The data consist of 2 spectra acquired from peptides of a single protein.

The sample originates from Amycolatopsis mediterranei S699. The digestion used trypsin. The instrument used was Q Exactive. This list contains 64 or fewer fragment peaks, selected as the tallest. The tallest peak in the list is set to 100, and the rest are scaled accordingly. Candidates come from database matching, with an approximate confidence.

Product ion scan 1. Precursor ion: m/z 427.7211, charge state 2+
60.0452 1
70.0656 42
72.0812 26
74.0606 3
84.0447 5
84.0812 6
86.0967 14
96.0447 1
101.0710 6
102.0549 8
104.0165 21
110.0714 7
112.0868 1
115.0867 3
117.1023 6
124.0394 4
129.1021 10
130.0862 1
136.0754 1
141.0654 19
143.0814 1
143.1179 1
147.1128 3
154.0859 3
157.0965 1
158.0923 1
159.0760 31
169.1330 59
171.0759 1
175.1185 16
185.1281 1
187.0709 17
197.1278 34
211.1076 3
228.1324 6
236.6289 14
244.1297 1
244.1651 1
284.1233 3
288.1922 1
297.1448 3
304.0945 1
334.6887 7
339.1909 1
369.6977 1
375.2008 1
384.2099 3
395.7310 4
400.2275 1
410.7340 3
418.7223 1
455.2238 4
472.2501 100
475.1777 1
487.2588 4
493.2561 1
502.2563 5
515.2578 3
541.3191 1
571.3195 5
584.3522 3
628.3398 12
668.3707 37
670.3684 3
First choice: GEPVPAER [0.99]
Fragment ions: 175.1185 is y1 | 375.2008 is y3 | 472.2501 is y4 | 236.6289 is y4 2+ | 571.3195 is y5 | 668.3707 is y6 | 334.6887 is y6 2+ | 187.0709 is b2 | 284.1233 is b3 | 158.0923 is y1-NH3 | 455.2238 is y4-NH3 | 159.0760 is a2 | 169.1330 is internal PV-CO | 197.1278 is internal PV | 70.0656 is Imm-P | 72.0812 is Imm-V | 84.0447 is Imm-E-H2O | 102.0549 is Imm-E | 112.0868 is Imm-R-NH3

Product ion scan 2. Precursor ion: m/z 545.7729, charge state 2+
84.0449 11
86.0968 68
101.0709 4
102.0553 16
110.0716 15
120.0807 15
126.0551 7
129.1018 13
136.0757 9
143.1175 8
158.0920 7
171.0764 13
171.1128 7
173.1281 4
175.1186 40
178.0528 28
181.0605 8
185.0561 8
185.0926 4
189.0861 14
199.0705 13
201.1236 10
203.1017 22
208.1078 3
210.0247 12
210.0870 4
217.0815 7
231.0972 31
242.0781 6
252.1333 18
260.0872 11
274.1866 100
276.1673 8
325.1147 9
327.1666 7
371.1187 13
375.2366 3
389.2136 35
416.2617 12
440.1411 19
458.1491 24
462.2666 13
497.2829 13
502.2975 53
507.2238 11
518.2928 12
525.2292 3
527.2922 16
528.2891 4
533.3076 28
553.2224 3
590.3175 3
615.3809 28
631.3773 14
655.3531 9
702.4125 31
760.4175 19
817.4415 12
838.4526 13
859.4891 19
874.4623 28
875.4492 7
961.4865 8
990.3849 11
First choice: ESGDSLLDVR [0.99]
Fragment ions: 175.1186 is y1 | 274.1866 is y2 | 389.2136 is y3 | 502.2975 is y4 | 615.3809 is y5 | 702.4125 is y6 | 817.4415 is y7 | 874.4623 is y8 | 961.4865 is y9 | 217.0815 is b2 | 158.0920 is y1-NH3 | 199.0705 is b2-H2O | 371.1187 is b4-H2O | 458.1491 is b5-H2O | 102.0553 is a1 | 189.0861 is a2 | 173.1281 is internal SL-CO | 201.1236 is internal SL | 242.0781 is internal SGD-H2O | 260.0872 is internal SGD | 84.0449 is Imm-E-H2O | 86.0968 is Imm-L/I
Looks chimeric with: TEVELLETR, 2+, precursor 545.29. Ions: 231.0972 is b2 | 276.1673 is y2 | 518.2928 is y4 | 631.3773 is y5 | 760.4175 is y6 | 859.4891 is y7

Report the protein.
rRNA/tRNA methylase (RAM_13060, A0A9R0NUU4).

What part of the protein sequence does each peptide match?
GEPVPAER (41-48), ESGDSLLDVR (389-398).

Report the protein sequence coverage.
Out of 494 residues, 18; that is 4%.